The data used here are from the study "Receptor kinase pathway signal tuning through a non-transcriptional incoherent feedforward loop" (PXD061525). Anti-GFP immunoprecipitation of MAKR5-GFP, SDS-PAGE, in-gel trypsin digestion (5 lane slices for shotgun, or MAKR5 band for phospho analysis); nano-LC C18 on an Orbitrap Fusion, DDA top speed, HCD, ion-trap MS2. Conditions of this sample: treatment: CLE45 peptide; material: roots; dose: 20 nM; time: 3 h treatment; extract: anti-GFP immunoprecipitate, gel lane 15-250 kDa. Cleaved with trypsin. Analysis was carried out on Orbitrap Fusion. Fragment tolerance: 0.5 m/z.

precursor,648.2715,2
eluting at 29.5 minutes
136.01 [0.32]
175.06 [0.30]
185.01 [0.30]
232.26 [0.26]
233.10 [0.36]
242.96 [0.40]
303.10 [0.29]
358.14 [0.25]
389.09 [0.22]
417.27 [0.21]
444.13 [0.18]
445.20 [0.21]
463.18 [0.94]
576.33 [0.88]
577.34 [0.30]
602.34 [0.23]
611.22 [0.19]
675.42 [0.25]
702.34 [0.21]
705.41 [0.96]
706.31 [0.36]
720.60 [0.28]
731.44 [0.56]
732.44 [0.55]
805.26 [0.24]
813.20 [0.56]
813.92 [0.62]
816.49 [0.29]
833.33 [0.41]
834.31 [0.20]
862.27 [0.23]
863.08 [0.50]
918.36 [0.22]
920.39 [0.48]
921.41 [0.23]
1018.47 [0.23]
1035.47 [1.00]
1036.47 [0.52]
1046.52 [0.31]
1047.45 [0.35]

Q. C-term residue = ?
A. Arginine, i.e. R.

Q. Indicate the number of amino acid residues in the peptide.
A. Residues: 11.

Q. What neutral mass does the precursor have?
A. M = (m/z − 1.00728) × 2 = 1294.528 Da.

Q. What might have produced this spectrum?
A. EMDSQEIC[+57.0215]AGR, probability 99%

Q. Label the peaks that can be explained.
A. y1 = 175.06, y2 = 232.26, y3 = 303.10, y5 = 576.33, y6 = 705.41, y7 2+ = 417.27, y8 = 920.39, y9 = 1035.47, y9-NH3 = 1018.47, b2-H2O = 242.96, b3-H2O = 358.14, b6-H2O = 702.34, a2 = 233.10, a7 = 805.26, b4-H2O or y4-H2O = 445.20, y4 or b4 = 463.18, y7-NH3 or b7-NH3 = 816.49, y7 or b7 = 833.33, y5 M+1 = 577.34, y6 M+1 = 706.31, y8 M+1 = 921.41, y9 M+1 = 1036.47

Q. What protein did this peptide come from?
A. Pentatricopeptide repeat-containing protein At1g01970 (At1g01970, Q9LPC4), residues 260 to 270 (shared; other genes: 1).

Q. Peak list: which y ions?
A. y1, y2, y3, y5, y6, y7, y8 and y9.